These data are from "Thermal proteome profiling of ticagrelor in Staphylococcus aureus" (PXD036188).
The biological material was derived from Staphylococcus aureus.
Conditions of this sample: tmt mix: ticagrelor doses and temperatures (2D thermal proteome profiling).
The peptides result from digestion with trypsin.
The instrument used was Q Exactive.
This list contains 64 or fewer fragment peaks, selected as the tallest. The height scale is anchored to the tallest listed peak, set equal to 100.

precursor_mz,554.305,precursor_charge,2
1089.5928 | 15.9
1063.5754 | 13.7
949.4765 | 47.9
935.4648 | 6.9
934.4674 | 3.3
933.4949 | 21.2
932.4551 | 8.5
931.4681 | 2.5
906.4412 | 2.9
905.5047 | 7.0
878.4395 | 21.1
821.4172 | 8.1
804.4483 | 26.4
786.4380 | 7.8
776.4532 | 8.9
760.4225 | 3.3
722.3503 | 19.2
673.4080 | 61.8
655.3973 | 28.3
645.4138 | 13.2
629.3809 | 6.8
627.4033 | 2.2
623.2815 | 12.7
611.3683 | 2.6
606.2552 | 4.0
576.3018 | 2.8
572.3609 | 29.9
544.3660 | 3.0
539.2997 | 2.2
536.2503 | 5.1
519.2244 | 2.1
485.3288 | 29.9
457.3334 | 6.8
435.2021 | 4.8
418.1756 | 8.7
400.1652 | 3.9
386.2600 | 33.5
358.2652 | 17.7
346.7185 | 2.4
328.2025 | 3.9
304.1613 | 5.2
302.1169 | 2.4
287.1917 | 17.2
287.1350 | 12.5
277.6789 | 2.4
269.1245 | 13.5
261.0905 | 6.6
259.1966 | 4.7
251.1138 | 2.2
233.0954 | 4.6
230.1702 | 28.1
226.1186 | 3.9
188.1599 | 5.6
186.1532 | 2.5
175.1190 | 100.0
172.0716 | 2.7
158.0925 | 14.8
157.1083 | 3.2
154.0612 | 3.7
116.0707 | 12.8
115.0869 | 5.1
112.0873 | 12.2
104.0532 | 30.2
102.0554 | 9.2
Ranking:
- [TMT6plex]-GVVSTMER | 99%
Modifications: a TMT 6/10/11-plex tag on the N-terminus | Molecular formula: C43[13C]4H83N12[15N]O15S | Calculated monoisotopic mass: 1106.5957 Da | Matched intensity: 74% | Bond coverage: 7 of 7 | From protein: Threonine--tRNA ligase (thrS, P67584) | Residues: 519-526 | Organism: Staphylococcus aureus | Residues the ladder does not order: none
Assigned peaks:
102.0554  immonium E
104.0532  immonium M
112.0873  immonium R-17
157.1083  y1-18
158.0925  y1-17
175.1190  y1
230.1702  intact tag
233.0954  int. TM
259.1966  a1
261.0905  int. ME
287.1350  y2-17
287.1917  b1
304.1613  y2
358.2652  a2
386.2600  b2
418.1756  y3-17
435.2021  y3
457.3334  a3
485.3288  b3
519.2244  y4-17
536.2503  y4
544.3660  a4
572.3609  b4
606.2552  y5-17
623.2815  y5
645.4138  a5
655.3973  b5-18
673.4080  b5
722.3503  y6
776.4532  a6
786.4380  b6-18
804.4483  b6
821.4172  y7
933.4949  b7